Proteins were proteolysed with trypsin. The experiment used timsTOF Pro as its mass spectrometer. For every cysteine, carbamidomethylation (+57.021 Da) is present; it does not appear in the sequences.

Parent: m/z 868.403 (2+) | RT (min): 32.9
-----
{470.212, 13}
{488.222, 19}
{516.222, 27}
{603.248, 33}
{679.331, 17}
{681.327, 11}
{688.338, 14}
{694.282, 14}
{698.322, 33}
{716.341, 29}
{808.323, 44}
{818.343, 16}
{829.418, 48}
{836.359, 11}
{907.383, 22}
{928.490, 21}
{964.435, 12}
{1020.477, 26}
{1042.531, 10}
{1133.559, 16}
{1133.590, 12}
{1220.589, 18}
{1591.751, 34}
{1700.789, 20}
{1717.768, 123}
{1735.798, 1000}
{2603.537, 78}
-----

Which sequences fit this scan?
SGFSHSLLVNGCTNDK [confident, 99%]

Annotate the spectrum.
1735.798 precursor; 829.418 b(8); 808.323 y(7); 1591.751 y(14); 603.248 b(6); 698.322 b(7)-H2O; 716.341 b(7); 516.222 b(5); 1020.477 y(9); 907.383 y(8); 928.490 b(9); 488.222 a(5); 1220.589 y(11); 679.331 y(12)^2; 1133.559 y(10); 694.282 y(6); 688.338 a(7); 1042.531 b(10)

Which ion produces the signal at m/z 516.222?
At m/z 516.222 the ion is b(5), which denotes the first 5 residues (SGFSH), charge 1+.

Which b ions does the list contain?
b5, b6, b7, b8, b9 and b10.

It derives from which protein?
Pancreatic secretory granule membrane major glycoprotein GP2-like (LOC113043219, A0A6P6JCS8, Carassius auratus), residues 253 to 268 (other genes whose proteins hold it: 1).